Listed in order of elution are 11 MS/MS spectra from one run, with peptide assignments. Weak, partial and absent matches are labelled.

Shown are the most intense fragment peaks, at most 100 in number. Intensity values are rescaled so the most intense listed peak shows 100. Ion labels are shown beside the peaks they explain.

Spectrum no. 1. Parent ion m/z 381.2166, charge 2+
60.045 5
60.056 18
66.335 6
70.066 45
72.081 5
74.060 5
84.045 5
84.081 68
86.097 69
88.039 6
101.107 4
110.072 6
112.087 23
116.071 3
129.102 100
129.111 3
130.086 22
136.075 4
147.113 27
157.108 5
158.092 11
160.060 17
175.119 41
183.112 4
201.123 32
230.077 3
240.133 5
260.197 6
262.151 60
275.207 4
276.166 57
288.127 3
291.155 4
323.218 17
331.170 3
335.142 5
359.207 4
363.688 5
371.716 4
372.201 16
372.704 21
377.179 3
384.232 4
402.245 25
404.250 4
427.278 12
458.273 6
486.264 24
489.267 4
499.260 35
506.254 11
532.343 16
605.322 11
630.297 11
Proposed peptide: no peptide assigned

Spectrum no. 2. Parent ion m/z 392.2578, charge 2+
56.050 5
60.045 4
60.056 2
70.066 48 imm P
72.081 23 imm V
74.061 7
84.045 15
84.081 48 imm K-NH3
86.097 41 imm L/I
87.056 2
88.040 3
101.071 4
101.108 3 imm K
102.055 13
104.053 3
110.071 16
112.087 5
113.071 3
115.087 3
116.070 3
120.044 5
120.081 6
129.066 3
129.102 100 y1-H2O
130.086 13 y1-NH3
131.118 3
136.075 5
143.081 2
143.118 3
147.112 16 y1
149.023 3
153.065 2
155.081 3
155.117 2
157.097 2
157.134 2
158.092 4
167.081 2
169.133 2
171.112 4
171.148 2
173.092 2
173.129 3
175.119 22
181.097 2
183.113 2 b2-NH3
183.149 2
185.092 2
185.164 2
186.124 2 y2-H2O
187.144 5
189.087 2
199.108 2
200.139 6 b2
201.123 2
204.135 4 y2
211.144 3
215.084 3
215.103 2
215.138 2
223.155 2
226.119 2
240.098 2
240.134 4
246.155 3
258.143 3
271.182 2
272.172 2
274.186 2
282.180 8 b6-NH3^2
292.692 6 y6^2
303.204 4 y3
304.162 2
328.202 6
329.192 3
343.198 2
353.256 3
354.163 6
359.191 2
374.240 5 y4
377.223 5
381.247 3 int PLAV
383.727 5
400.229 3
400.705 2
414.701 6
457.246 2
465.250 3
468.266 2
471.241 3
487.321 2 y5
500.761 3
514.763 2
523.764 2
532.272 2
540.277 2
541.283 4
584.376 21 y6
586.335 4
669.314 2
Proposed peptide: AKPLAVGK (fairly confident)
Calculated monoisotopic mass: 782.5014 Da; Precursor mass error: -0.5 ppm; Matched intensity: 54%; Bonds covered: 6 of 7; Protein: G protein-regulated inducer of neurite outgrowth 1 (GPRIN1, H9FPJ5)

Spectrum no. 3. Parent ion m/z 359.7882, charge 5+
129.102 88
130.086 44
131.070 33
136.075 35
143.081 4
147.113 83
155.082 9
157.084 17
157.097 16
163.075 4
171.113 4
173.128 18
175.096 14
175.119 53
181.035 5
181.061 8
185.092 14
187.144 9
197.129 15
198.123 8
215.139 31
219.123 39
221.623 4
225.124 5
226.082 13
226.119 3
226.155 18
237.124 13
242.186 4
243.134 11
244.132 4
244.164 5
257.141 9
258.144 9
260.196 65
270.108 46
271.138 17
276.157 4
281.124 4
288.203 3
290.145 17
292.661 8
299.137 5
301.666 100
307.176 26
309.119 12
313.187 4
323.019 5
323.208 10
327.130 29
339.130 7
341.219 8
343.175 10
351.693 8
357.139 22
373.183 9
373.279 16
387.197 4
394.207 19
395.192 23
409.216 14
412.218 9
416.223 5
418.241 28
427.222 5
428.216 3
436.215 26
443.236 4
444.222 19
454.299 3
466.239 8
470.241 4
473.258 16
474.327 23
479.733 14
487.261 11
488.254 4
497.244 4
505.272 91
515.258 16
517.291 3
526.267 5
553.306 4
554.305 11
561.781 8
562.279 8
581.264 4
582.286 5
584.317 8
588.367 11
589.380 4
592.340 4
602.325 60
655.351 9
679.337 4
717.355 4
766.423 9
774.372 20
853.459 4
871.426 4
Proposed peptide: none found

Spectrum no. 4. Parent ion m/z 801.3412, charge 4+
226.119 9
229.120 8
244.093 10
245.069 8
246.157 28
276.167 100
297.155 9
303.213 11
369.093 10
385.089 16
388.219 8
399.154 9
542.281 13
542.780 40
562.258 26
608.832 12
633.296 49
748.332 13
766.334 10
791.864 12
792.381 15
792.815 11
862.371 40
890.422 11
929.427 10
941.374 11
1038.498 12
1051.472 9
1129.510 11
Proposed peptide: not identified

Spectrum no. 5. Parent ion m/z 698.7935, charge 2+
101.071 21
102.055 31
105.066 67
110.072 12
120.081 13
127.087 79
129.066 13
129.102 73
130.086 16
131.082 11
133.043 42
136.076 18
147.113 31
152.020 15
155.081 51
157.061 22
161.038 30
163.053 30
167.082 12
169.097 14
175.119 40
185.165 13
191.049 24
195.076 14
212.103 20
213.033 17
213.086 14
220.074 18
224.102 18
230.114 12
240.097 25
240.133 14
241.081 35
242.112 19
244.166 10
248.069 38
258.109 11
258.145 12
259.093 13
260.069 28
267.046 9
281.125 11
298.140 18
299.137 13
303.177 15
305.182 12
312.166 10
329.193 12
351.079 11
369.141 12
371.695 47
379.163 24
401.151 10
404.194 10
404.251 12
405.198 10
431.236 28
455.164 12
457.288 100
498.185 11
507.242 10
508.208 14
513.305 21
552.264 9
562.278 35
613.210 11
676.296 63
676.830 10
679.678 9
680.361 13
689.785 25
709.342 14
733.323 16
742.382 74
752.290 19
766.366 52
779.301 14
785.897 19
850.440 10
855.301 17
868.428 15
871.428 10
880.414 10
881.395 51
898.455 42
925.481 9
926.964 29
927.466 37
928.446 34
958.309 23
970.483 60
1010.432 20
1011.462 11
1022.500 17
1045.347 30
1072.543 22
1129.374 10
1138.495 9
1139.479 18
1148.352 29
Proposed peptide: not identified

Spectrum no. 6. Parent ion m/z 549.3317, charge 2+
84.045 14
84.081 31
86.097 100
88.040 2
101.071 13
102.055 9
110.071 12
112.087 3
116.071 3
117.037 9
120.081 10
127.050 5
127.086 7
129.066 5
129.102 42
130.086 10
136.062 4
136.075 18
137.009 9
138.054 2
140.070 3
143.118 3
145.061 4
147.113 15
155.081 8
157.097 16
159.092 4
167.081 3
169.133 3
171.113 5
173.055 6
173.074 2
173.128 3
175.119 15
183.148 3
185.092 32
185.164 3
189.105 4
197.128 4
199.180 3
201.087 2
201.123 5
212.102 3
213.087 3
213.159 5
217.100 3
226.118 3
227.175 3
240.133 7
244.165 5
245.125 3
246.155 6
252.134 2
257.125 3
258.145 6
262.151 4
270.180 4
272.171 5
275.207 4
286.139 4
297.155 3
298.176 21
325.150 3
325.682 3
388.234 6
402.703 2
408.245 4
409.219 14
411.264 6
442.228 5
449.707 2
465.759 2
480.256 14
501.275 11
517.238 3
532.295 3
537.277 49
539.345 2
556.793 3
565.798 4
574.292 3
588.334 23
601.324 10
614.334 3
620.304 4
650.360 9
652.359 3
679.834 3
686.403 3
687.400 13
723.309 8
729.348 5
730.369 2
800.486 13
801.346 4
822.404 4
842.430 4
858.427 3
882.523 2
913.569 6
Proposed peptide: unknown

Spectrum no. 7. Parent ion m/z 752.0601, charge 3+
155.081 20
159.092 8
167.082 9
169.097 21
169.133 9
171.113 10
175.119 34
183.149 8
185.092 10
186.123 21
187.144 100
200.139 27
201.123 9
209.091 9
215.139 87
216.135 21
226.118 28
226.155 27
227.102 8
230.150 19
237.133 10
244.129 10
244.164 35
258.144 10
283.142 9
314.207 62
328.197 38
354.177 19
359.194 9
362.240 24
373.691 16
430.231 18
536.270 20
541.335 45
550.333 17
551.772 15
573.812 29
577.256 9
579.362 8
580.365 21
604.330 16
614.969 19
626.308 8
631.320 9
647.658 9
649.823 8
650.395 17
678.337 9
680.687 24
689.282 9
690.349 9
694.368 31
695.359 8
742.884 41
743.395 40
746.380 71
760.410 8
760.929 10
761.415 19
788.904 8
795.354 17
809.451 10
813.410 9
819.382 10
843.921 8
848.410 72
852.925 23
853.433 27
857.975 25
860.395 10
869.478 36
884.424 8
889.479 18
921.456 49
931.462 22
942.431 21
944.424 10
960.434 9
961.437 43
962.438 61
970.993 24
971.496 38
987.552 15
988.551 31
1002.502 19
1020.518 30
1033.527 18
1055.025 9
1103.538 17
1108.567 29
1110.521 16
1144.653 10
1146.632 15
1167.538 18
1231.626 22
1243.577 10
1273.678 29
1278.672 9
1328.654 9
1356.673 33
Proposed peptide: unassigned

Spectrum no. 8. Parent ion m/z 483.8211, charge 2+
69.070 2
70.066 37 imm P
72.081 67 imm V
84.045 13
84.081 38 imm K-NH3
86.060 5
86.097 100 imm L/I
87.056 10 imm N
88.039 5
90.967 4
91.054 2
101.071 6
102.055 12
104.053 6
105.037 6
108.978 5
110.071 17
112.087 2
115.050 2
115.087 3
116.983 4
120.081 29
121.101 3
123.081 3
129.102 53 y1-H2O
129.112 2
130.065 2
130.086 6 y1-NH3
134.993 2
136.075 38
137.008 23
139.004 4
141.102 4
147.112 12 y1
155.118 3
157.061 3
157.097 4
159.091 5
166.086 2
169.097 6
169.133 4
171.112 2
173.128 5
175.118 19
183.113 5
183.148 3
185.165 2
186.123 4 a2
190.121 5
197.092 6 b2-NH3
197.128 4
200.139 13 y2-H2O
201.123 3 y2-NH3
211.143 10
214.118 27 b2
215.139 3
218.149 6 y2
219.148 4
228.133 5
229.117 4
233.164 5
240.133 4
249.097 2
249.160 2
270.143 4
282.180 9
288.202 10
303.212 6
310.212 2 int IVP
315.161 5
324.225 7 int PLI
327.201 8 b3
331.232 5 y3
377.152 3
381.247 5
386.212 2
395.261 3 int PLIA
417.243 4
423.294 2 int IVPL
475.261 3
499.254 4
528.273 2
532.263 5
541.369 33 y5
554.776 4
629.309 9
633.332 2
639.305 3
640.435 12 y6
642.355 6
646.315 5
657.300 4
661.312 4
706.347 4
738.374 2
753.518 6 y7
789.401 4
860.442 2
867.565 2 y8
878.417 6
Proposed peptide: VNIVPLIAK (fairly confident)
Calculated monoisotopic mass: 965.6274 Da; Precursor mass error: +0.3 ppm; Matched intensity: 52%; Bonds covered: 7 of 8

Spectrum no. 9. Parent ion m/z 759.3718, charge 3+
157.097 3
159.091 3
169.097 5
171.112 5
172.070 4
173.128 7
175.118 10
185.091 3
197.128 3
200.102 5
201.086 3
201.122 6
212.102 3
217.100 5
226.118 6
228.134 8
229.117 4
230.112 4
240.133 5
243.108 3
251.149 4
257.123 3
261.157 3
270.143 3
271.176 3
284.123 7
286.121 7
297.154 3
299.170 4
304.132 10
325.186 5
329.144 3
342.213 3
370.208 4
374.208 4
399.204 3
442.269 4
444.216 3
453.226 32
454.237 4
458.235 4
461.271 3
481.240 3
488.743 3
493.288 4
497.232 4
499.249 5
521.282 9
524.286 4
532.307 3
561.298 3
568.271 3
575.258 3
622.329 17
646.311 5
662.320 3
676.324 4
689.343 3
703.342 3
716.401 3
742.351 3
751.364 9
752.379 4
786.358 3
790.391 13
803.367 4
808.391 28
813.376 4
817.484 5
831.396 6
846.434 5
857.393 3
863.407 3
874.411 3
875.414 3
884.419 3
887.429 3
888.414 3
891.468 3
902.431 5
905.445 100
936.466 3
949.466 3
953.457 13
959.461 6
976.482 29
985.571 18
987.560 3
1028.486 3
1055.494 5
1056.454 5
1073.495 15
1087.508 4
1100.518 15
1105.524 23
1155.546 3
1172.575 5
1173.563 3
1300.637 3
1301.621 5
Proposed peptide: no peptide assigned

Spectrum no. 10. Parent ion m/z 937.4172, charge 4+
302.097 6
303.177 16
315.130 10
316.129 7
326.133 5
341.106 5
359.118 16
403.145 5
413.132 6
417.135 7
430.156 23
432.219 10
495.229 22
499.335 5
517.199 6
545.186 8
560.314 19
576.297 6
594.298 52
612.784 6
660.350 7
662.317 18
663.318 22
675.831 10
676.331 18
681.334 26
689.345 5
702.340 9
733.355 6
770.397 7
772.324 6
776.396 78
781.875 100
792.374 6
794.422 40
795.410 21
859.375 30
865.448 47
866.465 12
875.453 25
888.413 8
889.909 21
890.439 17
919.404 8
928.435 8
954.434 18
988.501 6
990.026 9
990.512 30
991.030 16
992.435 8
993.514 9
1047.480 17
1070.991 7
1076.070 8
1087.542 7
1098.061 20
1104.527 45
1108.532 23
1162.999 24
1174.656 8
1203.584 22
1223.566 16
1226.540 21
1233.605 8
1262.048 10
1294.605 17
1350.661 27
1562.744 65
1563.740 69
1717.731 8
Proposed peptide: not identified
A peptide near this m/z would explain some peaks: ASAGHAVSIAQDDAGADDWETDPDFVNDVSEKEQR [z=4] - 303.177 is y2, 432.219 is y3, 495.229 is b6, 560.314 is y4, 594.298 is b7, 681.334 is b8, 865.448 is b10, 875.453 is y7, 993.514 is b11, 1104.527 is y9, 1108.532 is b12, 1223.566 is b13, 1294.605 is b14, 1350.661 is y11, 1562.744 is y13

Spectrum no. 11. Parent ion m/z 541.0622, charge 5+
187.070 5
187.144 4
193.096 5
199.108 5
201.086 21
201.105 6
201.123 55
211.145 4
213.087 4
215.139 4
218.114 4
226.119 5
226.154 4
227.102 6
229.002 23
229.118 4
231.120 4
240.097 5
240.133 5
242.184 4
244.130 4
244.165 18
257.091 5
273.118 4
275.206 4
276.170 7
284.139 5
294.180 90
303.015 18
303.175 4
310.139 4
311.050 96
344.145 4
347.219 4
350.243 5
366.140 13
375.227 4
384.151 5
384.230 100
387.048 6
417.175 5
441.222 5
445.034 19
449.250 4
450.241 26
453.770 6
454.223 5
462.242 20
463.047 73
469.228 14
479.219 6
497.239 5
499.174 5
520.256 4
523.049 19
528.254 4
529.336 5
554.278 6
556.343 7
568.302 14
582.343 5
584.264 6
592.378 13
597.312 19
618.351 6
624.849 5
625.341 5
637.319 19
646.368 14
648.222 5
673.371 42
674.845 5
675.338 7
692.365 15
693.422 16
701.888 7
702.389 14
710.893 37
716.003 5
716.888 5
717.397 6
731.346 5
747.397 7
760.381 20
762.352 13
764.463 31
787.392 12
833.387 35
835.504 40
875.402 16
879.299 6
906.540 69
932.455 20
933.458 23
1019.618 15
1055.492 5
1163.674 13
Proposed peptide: unknown

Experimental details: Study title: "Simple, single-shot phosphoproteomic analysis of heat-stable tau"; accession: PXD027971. Organisms in this study: Macaca mulatta and Rattus norvegicus. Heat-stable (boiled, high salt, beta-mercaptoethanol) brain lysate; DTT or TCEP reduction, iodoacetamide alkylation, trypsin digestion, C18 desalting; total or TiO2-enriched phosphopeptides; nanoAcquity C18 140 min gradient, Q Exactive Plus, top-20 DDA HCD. Sample details: material: dorsolateral prefrontal cortex; time: 25.3 years of age; age group: aged; extract: heat-stable fraction, total lysate (unenriched). Protease for the digest: trypsin.